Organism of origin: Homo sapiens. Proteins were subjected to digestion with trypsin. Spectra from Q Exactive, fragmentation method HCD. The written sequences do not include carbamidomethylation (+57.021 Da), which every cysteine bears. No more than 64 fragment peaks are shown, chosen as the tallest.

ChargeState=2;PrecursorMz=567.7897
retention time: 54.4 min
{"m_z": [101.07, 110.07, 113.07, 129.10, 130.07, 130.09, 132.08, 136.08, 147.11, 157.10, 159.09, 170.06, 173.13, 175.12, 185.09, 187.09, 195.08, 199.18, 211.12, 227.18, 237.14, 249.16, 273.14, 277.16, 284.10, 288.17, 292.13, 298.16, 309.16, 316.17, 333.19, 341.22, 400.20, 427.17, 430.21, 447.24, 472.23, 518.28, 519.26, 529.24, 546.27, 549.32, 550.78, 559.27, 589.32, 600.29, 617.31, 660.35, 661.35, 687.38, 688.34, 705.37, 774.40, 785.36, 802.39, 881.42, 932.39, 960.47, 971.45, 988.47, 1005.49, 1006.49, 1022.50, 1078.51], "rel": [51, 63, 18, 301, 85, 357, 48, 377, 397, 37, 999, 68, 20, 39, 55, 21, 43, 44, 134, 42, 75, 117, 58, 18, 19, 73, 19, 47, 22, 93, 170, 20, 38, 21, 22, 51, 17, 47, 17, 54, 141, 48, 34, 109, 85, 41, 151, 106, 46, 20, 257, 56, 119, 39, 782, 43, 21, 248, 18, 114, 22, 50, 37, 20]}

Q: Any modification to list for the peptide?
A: Yes, modified as follows: an acetaldehyde adduct on the N-terminus.

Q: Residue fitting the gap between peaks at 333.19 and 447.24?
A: For a gap of 114.05, the match is asparagine (N), with residue mass 114.04.

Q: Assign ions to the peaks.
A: 147.11 y1; 333.19 y2; 447.24 y3; 518.28 y4; 589.32 y5; 881.42 y7; 519.26 y8²⁺; 546.27 b4; 617.31 b5; 309.16 b5²⁺; 688.34 b6; 802.39 b7; 988.47 b8; 129.10 y1-H2O; 130.09 y1-NH3; 316.17 y2-NH3; 430.21 y3-NH3; 237.14 b2-NH3; 400.20 b3-NH3; 529.24 b4-NH3; 785.36 b7-NH3; 971.45 b8-NH3; 660.35 a6; 774.40 a7; 960.47 a8; 559.27 parent-NH3²⁺; 136.08 imm(Y); 159.09 imm(W)

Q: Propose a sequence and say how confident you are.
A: (+26)-ARYEAANWK (prob. 90%)

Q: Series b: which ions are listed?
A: b4, b5, b6, b7 and b8.

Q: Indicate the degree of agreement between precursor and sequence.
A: By calculation the m/z is 567.7882, which means an error of +2.7 ppm.